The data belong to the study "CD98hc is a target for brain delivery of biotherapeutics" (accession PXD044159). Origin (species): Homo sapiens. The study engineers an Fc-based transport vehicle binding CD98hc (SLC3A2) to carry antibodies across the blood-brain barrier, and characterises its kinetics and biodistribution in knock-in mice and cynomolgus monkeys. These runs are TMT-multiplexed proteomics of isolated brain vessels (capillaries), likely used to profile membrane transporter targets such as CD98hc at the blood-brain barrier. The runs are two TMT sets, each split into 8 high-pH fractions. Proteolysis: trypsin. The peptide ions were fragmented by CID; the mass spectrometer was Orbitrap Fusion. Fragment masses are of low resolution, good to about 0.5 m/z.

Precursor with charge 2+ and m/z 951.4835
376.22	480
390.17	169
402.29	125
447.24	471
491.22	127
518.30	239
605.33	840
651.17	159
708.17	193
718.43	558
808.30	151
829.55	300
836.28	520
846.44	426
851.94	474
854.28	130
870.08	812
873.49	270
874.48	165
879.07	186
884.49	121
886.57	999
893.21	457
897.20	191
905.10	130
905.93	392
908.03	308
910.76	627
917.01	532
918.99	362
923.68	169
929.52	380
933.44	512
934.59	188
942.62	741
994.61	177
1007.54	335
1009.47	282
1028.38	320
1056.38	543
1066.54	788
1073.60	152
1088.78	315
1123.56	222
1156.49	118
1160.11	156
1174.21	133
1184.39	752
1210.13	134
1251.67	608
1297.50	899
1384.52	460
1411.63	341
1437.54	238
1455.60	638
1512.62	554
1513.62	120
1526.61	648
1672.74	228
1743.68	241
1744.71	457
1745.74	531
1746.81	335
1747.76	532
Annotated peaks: 376.22: y1 +K(tmt) | 447.24: y2 +A | 518.30: y3 +A | 605.33: y4 +S | 718.43: y5 +L | 846.44: y6 +Q | 1009.47: y7 +Y | 1066.54: y8 +G | 1251.67: y10 +GQ | 1411.63: y11 +C(cam) | 1512.62: y12 +T | 390.17: b1 +(tmt)-C(cam) | 491.22: b2 +T | 651.17: b3 +C(cam) | 708.17: b4 +G | 836.28: b5 +Q | 893.21: b6 +G | 1056.38: b7 +Y | 1184.39: b8 +Q | 1297.50: b9 +L | 1384.52: b10 +S | 1455.60: b11 +A | 1526.61: b12 +A | 1437.54: b11-H2O | 808.30: a5 | 1156.49: a8 | 942.62: precursor-H2O^2 | 1513.62: y12 M+1
Peptide call: (tmt)-C(cam)TC(cam)GQGYQLSAAK(tmt)
How sure: confident, 99%
Elemental formula: C74[13C]8H134N20[15N]2O25S2
Calculated mass: 1900.9541 Da
Error: -0.9 ppm
Matched intensity: 52%
Bond coverage: 12 of 12
Protein match: Latent-transforming growth factor beta-binding protein 1 (LTBP1, Q14766)
Measured neutral mass: 1900.952 Da